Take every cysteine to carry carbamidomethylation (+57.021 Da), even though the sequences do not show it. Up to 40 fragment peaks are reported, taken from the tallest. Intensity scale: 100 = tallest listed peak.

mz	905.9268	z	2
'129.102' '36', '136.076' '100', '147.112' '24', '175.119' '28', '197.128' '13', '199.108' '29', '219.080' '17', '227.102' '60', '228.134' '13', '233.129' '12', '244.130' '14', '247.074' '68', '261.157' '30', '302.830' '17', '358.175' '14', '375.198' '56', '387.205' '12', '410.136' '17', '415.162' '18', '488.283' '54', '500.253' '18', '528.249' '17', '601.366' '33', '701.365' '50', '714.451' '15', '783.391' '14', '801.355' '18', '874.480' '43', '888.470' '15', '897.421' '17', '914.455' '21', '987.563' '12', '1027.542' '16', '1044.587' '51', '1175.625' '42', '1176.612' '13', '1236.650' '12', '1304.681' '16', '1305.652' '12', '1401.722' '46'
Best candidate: MDYPEMGICIIINNK - 0.99
Chemical formula: C78H127N19O24S3
Calculated monoisotopic mass: 1809.8463 Da
Explained intensity: 80%
Bonds covered: 12 of 14
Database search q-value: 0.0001
Protein match: Caspase-3 (Casp3, P70677)
Protein positions: 39-53
Stretches of unproven order: M1-D2, P4-E5
Peak assignments:
'129.102' '36' y1-H2O, '136.076' '100' immonium Y, '147.112' '24' y1, '175.119' '28' ?, '197.128' '13' ?, '199.108' '29' PE-CO internal, '219.080' '17' a2, '227.102' '60' PE internal, '228.134' '13' IN internal, '233.129' '12' ?, '244.130' '14' y2-NH3, '247.074' '68' b2, '261.157' '30' y2, '302.830' '17' ?, '358.175' '14' y3-NH3, '375.198' '56' y3, '387.205' '12' ICI internal, '410.136' '17' b3, '415.162' '18' PEMG internal, '488.283' '54' y4, '500.253' '18' ?, '528.249' '17' PEMGI internal, '601.366' '33' y5, '701.365' '50' y12 2+, '714.451' '15' y6, '783.391' '14' ?, '801.355' '18' ?, '874.480' '43' y7, '888.470' '15' ?, '897.421' '17' p-NH3 2+, '914.455' '21' ?, '987.563' '12' y8, '1027.542' '16' ?, '1044.587' '51' y9, '1175.625' '42' y10, '1176.612' '13' ?, '1236.650' '12' ?, '1304.681' '16' ?, '1305.652' '12' ?, '1401.722' '46' y12

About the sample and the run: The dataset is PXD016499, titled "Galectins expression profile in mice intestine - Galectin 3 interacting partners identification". Origin (species): Mus musculus. Protease used: trypsin. Acquired with HCD fragmentation.